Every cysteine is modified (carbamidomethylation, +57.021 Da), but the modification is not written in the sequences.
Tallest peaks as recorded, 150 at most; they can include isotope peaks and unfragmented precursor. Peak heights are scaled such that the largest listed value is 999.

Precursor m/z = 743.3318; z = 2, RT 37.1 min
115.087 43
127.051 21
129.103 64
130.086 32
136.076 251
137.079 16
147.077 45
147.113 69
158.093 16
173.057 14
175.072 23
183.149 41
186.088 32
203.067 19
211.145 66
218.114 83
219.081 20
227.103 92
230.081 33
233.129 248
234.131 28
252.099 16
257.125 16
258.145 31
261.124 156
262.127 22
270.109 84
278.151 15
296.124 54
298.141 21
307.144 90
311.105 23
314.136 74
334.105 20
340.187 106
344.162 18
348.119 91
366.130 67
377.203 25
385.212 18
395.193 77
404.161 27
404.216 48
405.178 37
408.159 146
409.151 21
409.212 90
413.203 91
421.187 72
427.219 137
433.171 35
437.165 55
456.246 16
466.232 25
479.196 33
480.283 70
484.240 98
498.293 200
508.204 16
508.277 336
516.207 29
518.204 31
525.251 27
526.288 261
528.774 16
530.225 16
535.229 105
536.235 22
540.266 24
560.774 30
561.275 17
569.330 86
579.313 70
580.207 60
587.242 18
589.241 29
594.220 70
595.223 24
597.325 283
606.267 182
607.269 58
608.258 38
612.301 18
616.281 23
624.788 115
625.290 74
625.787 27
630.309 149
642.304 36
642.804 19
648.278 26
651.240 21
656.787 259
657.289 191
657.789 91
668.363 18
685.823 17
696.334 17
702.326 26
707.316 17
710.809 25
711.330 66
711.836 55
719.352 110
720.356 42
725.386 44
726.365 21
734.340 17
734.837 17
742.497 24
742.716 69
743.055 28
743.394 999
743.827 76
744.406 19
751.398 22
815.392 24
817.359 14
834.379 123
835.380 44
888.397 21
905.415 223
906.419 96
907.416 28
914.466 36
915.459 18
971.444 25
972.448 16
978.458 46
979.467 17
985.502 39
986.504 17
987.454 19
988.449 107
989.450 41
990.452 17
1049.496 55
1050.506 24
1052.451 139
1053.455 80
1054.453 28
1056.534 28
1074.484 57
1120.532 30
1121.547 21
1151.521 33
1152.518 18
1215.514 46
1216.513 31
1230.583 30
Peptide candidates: {"DSYAAYM(ox)KYTEK": "90%"}
Chemical formula: C66H96N14O23S
Monoisotopic mass: 1484.6493 Da
Backbone bonds with an ion: 10 of 11
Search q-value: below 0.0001
Protein match: Imm downregulated 23 (Esi_0085_0010, D7G7Q2)
Neutral mass: 1484.649 Da
Ions assigned: 136.076 imm(Y), 348.119 b3-H2O, 147.113 y1, 366.130 b3, 711.330 prec-CH4SO++, 129.103 y1-H2O, 711.836 prec-CH4SO++ isotope, 1049.496 y8, 437.165 b4, 978.458 y7, 985.502 y8-CH4SO, 642.304 y10++, 914.466 y7-CH4SO, 130.086 y1-NH3, 258.145 y2-H2O, 560.774 y9++, 1120.532 y9, 1056.534 y9-CH4SO, 525.251 y8++, 377.203 y3, 815.392 y6, 1050.506 y8 isotope, 540.266 y4, 175.072 a2, 751.398 y6-CH4SO, 642.804 y10++ isotope, 203.067 b2, 668.363 y5, 685.823 y11++, 561.275 y9++ isotope, 986.504 y8-CH4SO isotope, 979.467 y7 isotope, 508.204 b5, 137.079 imm(Y) isotope, 528.774 y9-CH4SO++
Likely also present: GDPYM(ox)ADIANNCK/2 at m/z 742.81, with 173.057 b2, 270.109 b3, 307.144 y2, 421.187 y3, 433.171 b4, 535.229 y4, 580.207 b5, 606.267 y5, 651.240 b6, 719.352 y6, 834.379 y7, 905.415 y8, 1052.451 y9, 1215.514 y10

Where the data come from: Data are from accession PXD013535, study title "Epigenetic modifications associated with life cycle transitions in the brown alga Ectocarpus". The sample under study is from Ectocarpus siliculosus. Sample details: strain: Ec32; material: histones from isolated nuclei; extract: acid-extracted histones, SDS-PAGE gel band, protease digest. Enzymatic digestion was performed using trypsin. Fragment spectra were generated by HCD and measured on Q Exactive HF-X.